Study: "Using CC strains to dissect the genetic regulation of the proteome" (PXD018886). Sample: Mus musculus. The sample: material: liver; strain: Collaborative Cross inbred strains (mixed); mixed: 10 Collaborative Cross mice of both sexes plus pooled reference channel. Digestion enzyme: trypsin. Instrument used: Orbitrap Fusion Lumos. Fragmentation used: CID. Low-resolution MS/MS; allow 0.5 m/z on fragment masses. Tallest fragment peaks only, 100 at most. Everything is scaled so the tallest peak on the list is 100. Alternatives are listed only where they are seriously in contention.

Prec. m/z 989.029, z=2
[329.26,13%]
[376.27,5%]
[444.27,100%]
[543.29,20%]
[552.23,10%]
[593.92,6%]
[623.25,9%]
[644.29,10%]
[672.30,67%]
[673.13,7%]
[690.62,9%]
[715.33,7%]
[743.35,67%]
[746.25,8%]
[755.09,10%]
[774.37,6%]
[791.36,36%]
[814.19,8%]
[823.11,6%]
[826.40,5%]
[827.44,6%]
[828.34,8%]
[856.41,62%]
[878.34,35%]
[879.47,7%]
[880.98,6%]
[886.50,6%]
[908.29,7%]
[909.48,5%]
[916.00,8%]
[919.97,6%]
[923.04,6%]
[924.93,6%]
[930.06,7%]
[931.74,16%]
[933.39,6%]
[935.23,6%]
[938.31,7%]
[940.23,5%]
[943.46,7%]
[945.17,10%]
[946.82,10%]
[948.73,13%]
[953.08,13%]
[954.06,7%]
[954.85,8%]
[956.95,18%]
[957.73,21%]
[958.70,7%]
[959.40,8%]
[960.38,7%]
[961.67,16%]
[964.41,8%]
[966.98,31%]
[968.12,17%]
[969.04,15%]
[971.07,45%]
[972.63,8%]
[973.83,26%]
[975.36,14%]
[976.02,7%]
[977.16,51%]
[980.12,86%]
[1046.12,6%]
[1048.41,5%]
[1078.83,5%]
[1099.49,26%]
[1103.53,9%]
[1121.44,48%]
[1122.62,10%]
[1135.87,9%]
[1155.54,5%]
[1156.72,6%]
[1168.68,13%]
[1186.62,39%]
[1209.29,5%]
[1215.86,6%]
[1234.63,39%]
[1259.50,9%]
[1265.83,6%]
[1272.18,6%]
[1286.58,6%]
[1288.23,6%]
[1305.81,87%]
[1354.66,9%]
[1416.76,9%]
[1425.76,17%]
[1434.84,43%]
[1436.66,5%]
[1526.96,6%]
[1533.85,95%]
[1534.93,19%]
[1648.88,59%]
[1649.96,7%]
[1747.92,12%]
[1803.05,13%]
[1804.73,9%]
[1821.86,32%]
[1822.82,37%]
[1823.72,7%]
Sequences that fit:
1. (+229.16)-VDVEALENSPAATYIR	high
Calculated monoisotopic mass: 1976.0418 Da | Cleavages seen: 10 of 15 | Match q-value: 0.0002 | Source protein: Signal recognition particle subunit SRP72 (Srp72, A0PJ97) | Organism: Mus musculus
Peak identities:
  329.26 b1
  444.27 b2
  543.29 b3
  552.23 y4
  623.25 y5
  644.29 a4 or y12-H2O²⁺
  672.30 b4
  673.13 b4+i
  715.33 a5
  743.35 b5
  774.37 y7-NH3
  791.36 y7
  856.41 b6
  878.34 y8
  879.47 y8+i
  975.36 y9-NH3
  980.12 precursor-H2O²⁺
  1099.49 b8
  1103.53 y10-H2O
  1121.44 y10
  1122.62 y10+i
  1168.68 b9-H2O
  1186.62 b9
  1234.63 y11
  1305.81 y12
  1354.66 b11
  1416.76 y13-H2O
  1425.76 b12
  1434.84 y13
  1533.85 y14
  1534.93 y14+i
  1648.88 y15
  1649.96 y15+i